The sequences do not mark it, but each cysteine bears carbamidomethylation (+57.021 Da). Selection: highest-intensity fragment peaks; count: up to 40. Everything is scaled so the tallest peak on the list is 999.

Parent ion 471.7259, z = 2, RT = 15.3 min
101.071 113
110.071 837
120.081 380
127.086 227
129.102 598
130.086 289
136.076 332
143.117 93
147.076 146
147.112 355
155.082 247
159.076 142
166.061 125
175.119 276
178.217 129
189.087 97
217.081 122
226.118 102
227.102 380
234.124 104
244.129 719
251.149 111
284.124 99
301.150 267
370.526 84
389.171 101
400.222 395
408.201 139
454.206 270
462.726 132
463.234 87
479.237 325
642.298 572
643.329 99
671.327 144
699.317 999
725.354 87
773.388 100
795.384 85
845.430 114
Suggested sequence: GGGHVAYGPQ (confidence 99%)
PTMs: none | Monoisotopic mass: 941.4355 Da | Mass error: +1.8 ppm | Explained intensity: 56% | Bond coverage: 5 of 9 | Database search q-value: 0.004 | Termini: one end was not made by the enzyme | Order not fixed by the main ion series: G1-V5
Fragment ions: 147.08 is y1; 244.13 is y2; 301.15 is y3; 408.20 is b5; 479.24 is b6; 642.30 is b7; 699.32 is b8; 226.12 is y2-H2O; 227.10 is y2-NH3; 284.12 is y3-NH3; 671.33 is a8; 127.09 is int GP-CO; 155.08 is int GP; 101.07 is Q immonium; 110.07 is H immonium; 136.08 is Y immonium

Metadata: Recorded for this sample: run type: standard; material: synthetic tryptic peptide pool. Mass spectrometer: Orbitrap Fusion ETD. Fragmentation method: HCD. Origin: chemical peptide synthesis.